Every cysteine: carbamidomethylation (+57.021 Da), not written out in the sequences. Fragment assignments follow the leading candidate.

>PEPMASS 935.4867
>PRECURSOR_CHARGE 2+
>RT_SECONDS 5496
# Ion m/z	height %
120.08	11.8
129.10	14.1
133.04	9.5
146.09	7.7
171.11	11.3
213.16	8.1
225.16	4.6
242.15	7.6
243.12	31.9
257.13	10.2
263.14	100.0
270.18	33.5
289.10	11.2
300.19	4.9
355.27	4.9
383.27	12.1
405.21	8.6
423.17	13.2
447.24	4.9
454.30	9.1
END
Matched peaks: F immonium = 120.08; C(cam) immonium = 133.04; b2 = 171.11; int. LV = 213.16; int. LQ = 242.15; int. QQ = 257.13; y2 = 263.14; b3 = 270.18; int. QC = 289.10; a4 = 355.27; b4 = 383.27; int. QYL = 405.21; y3 = 423.17
Top hit: GLVLVAFSQYLQQCPF
Estimated probability: 0.90
Theoretical neutral mass: 1868.9495 Da; Share of listed intensity explained: 76%; Bonds covered: 5 of 15; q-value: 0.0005; Protein match: Albumin (ALB, P35747); Protein positions: 45-60; Species: Equus caballus; Neutral mass: 1868.959 Da; Specificity: one end was not made by the enzyme; Order not fixed by the main ion series: G1-L2, V5-Q13, P15-F16

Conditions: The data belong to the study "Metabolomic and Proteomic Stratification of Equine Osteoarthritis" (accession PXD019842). The sample comes from Equus caballus. Recorded for this sample: material: synovial fluid; extract: ProteoMiner depleted. Digestion enzyme: trypsin. Measured on Q Exactive.